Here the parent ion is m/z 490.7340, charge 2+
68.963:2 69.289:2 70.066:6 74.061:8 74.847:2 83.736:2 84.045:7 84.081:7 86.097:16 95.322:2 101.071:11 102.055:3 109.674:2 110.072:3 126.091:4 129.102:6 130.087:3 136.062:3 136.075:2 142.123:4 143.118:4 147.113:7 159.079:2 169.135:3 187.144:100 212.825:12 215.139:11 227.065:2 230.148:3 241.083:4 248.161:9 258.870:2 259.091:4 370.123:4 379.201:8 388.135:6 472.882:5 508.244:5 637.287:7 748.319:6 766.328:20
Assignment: TLEEEMTK (confidence 0.99)
Mods: none; Formula: C40H69N9O17S; Calculated mass: 979.4532 Da; Share of listed intensity explained: 76%; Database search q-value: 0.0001; Species: Homo sapiens; Precursor neutral mass: 979.453 Da; Peptide ends: one end was not made by the enzyme; Residues whose order the peaks leave open: T1-L2
Fragment assignments: 147.113 is y1, 248.161 is y2, 379.201 is y3, 508.244 is y4, 637.287 is y5, 766.328 is y6, 215.139 is b2, 129.102 is y1-H2O, 130.087 is y1-NH3, 230.148 is y2-H2O, 748.319 is y6-H2O, 74.061 is a1, 187.144 is a2, 241.083 is int(EE-H2O), 259.091 is int(EE), 370.123 is int(EEE-H2O), 388.135 is int(EEE), 84.045 is imm. E-H2O, 84.081 is imm. K-NH3, 86.097 is imm. L/I, 102.055 is imm. E

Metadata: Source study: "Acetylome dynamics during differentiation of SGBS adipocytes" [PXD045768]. This sample is of Homo sapiens origin. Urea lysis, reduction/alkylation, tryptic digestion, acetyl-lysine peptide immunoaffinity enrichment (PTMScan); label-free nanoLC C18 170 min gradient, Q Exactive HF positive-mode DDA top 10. Sample conditions: strain: SGBS; material: differentiating adipocytes (cells); treatment: adipogenic differentiation; extract: acetyl-lysine immunoaffinity enriched peptides. Digestion enzyme: trypsin. Tandem mass spectra were obtained on Q Exactive HF.